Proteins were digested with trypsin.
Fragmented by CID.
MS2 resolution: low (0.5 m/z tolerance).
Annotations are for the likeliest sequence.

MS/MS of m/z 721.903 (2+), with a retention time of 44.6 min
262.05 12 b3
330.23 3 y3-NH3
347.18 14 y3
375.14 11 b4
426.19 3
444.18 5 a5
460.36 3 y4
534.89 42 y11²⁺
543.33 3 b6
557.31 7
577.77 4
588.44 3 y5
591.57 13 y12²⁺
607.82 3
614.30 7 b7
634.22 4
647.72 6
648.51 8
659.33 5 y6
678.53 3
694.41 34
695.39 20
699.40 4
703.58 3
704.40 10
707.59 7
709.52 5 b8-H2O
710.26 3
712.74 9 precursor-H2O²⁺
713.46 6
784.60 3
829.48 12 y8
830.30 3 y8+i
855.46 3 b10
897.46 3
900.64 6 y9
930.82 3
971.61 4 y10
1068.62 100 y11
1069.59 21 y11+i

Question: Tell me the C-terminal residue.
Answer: Lysine, K.

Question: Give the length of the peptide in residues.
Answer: 15 residues in total.

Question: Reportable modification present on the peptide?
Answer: No, none.

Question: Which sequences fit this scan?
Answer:
1. GFGLPAAIGAQLAEK 0.99

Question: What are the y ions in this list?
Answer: y3, y4, y5, y6, y8, y9, y10, y11 and y12.

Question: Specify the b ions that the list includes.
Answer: b3, b4, b6, b7 and b10.